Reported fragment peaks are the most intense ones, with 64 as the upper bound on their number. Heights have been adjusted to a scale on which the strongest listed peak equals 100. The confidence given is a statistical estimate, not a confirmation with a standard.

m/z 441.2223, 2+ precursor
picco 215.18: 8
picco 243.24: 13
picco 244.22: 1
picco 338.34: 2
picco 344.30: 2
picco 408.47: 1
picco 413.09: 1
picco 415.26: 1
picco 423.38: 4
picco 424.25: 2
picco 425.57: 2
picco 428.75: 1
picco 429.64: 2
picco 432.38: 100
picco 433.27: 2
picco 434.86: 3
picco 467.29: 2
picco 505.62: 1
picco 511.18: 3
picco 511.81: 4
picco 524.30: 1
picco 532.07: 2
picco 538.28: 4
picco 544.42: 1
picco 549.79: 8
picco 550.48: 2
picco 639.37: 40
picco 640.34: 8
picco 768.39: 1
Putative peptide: LETAEYR
Est. probability: 99%
Chemical formula: C38H60N10O14 | Theoretical neutral mass: 880.4290 Da | Bonds covered: 4 of 6 | Observed mass: 880.430 Da | Stretches of unproven order: L1-E2, Y6-R7
Interpreted peaks:
215.18  a2
243.24  b2
338.34  y2
344.30  b3
415.26  b4
432.38  parent-18^2
467.29  y3
538.28  y4
639.37  y5
640.34  y5 M+1

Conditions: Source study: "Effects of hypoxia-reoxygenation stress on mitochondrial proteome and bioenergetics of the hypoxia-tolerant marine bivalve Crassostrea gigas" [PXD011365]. The biological source of the sample is Magallana gigas. The sample: material: gill mitochondria; extract: phosphoprotein-enriched mitochondrial proteins. Proteins were subjected to digestion with trypsin. Low-resolution MS/MS; allow 0.5 m/z on fragment masses.